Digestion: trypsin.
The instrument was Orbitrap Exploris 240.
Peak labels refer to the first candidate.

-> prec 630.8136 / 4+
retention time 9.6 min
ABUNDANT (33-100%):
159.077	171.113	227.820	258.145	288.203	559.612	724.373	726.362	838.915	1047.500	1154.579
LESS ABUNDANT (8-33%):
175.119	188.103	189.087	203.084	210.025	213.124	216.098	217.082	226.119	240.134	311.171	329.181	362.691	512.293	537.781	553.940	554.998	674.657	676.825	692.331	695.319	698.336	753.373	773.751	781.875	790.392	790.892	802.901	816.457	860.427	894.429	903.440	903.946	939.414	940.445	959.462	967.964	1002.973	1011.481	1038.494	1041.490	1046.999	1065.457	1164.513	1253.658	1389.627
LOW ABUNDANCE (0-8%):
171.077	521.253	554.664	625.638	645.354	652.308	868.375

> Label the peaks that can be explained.
| m/z | ion |
|---|---|
| 175.12 | y1 |
| 512.29 | y4 |
| 724.37 | y6 |
| 362.69 | y6++ |
| 940.45 | y8 |
| 1041.49 | y9 |
| 521.25 | y9++ |
| 1154.58 | y10 |
| 1253.66 | y11 |
| 753.37 | y13++ |
| 802.90 | y14++ |
| 903.44 | y16++ |
| 967.96 | y17++ |
| 1011.48 | y18++ |
| 674.66 | y18+++ |
| 1047.00 | y19++ |
| 698.34 | y19+++ |
| 171.11 | b2 |
| 258.15 | b3 |
| 329.18 | b4 |
| 790.89 | b16++ |
| 894.43 | y16-H2O++ |
| 959.46 | y17-NH3++ |
| 1002.97 | y18-NH3++ |
| 1038.49 | y19-NH3++ |
| 240.13 | b3-H2O |
| 311.17 | b4-H2O |
| 159.08 | int. SA |
| 171.08 | int. TS-H2O |
| 189.09 | int. TS |
| 217.08 | int. SE |
| 903.95 | y16++ isotope |
| 1047.50 | y19++ isotope |

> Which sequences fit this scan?
AVSAVASESNVDHVLTSEPDHVTR, probability 99%

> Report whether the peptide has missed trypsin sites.
None present.

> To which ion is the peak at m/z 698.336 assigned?
The peak at m/z 698.336 belongs to y19+++, i.e. the last 19 residues (ASESNVDHVLTSEPDHVTR), charge 3+.

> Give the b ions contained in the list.
b2, b3, b4 and b16.